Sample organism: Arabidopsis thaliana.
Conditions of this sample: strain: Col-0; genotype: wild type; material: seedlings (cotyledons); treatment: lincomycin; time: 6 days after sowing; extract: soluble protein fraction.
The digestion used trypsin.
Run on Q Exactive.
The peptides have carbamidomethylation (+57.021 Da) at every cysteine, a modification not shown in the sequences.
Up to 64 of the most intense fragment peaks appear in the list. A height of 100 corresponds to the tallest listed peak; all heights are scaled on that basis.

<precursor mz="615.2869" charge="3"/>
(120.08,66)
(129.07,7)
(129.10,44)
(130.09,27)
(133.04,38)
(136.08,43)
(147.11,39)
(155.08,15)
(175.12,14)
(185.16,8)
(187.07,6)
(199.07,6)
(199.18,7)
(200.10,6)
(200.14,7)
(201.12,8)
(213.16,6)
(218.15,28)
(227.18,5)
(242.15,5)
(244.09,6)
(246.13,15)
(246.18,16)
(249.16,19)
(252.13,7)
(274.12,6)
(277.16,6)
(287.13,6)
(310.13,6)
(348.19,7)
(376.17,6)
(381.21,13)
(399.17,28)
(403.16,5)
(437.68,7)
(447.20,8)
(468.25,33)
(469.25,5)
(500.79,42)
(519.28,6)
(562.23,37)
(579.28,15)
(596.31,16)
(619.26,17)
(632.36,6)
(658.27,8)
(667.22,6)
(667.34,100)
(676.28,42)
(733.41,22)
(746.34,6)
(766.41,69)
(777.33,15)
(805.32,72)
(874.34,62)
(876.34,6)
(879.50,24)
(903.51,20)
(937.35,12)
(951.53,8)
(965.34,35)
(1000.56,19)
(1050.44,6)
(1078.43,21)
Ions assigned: 120.08 immonium F | 129.10 y1-H2O+ | 130.09 y1-NH3+ | 133.04 immonium C(cam) | 136.08 immonium Y | 147.11 y1+ | 185.16 internal LV-CO | 187.07 internal GE | 200.10 internal AQ | 200.14 y2-H2O+ | 201.12 y2-NH3+ | 213.16 internal LV | 218.15 y2+ | 244.09 internal GGE | 246.13 internal CL-CO | 274.12 internal CL | 287.13 internal AQS | 376.17 b3-H2O+ | 381.21 y3+ | 403.16 internal ECL | 447.20 b4-H2O+ | 468.25 y4+ | 562.23 b5+ | 579.28 y5-NH3+ | 596.31 y5+ | 619.26 b6+ | 658.27 b7-H2O+ | 667.34 y6+ | 676.28 b7+ | 766.41 y7+ | 777.33 a8+ | 805.32 b8+ | 879.50 y8+ | 937.35 a9+ | 965.34 b9+ | 1050.44 a10+ | 1078.43 b10+
Assignment: M(+15.99)FVAD(-18.01)GGECLVAQSYAK 65%
Precursor neutral mass: 1842.839 Da